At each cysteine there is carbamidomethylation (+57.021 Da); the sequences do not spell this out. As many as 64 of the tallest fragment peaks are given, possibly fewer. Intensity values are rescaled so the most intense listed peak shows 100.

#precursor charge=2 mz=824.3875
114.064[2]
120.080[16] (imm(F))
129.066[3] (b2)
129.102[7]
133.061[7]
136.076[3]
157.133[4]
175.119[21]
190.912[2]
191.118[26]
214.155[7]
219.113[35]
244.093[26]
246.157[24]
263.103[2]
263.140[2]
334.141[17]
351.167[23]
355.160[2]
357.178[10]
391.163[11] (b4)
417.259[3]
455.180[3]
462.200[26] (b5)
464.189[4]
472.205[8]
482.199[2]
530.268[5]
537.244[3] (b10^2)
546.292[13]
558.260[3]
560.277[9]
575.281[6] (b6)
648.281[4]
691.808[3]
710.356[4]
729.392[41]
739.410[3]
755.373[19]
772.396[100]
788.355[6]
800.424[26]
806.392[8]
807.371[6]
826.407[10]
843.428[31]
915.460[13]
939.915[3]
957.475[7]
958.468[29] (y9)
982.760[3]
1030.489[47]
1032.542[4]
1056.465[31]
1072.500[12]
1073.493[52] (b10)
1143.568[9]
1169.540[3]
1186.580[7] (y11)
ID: AGFDAIDVHM[Oxidation]SDLLAG [75%]; alternatively anything else [25%]
Measured neutral mass: 1646.760 Da

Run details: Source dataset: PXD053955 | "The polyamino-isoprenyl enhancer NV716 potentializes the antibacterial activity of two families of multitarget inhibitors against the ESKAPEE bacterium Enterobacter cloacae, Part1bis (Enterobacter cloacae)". This one is from Enterobacter cloacae. Experimental condition: strain: ATCC 23355; material: cell lysate; extract: streptavidin enrichment of click-labelled proteins. Proteins were digested with trypsin. The instrument in this experiment was Q Exactive Plus. Where isotope peaks gave a fragment's charge, it was converted to its singly charged m/z.